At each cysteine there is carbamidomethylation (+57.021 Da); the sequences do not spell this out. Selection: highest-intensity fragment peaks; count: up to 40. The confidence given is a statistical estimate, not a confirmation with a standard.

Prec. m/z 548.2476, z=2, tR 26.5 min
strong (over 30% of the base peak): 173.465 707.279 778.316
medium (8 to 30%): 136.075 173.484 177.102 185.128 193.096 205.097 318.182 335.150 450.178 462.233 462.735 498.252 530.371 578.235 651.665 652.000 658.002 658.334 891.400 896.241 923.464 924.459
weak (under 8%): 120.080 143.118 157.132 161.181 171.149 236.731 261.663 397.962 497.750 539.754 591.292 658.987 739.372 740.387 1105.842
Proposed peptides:
1. GFLAEQDCR	0.99
Modifications: only the fixed ones
Mass error: -0.8 ppm
Matched intensity: 49%
Bonds covered: 6 of 8
Protein: Glutamate--cysteine ligase (gcs1, B6JX60)
Protein's organism: Schizosaccharomyces japonicus
Observed mass: 1094.481 Da
Fragment matches:
* 120.08 = imm F
* 157.13 = int(LA-CO)
* 177.10 = a2
* 185.13 = int(LA)
* 205.10 = b2
* 318.18 = b3
* 335.15 = y2
* 450.18 = y3
* 578.24 = y4
* 707.28 = y5
* 778.32 = y6
* 891.40 = y7

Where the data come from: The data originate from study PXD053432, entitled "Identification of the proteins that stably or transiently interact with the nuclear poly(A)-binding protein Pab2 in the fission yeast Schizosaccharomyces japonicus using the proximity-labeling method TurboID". The material is from Schizosaccharomyces japonicus. Sample details: material: vegetative cells; genotype: parental strain (untagged); treatment: no bait (parental control); extract: streptavidin enrichment of biotinylated proteins. Cleavage enzyme: trypsin. MS2 spectra: HCD, acquired on Orbitrap Fusion.